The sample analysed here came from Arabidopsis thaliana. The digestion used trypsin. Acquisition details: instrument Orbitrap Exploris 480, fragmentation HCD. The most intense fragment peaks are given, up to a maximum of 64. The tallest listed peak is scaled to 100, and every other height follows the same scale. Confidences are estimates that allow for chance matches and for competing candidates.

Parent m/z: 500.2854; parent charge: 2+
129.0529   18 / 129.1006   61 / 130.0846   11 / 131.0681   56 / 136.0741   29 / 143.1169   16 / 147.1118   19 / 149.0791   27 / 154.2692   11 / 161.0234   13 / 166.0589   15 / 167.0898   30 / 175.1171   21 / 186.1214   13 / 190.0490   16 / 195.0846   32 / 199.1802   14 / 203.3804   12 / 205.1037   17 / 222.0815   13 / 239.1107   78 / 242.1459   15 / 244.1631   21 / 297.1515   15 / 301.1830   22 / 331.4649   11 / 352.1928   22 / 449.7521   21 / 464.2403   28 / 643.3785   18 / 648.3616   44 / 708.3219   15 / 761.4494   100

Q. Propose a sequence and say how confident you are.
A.
1. THLAIYGPK (confidence 0.99)

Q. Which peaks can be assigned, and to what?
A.
y1-H2O: 129.10
y1-NH3: 130.08
Imm-Y: 136.07
y1: 147.11
b2: 239.11
y2: 244.16
y3: 301.18
b3: 352.19
y8^2+: 449.75
y4: 464.24
y6: 648.36
y7: 761.45

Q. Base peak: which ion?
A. That peak, m/z 761.4494, is y7: the last 7 residues (LAIYGPK), charge 1+.

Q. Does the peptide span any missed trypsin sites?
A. None were missed.

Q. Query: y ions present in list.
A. y1, y2, y3, y4, y6, y7 and y8.

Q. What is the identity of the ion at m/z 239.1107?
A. The annotation at m/z 239.1107 is b2, which stands for the first 2 residues (TH), charge 1+.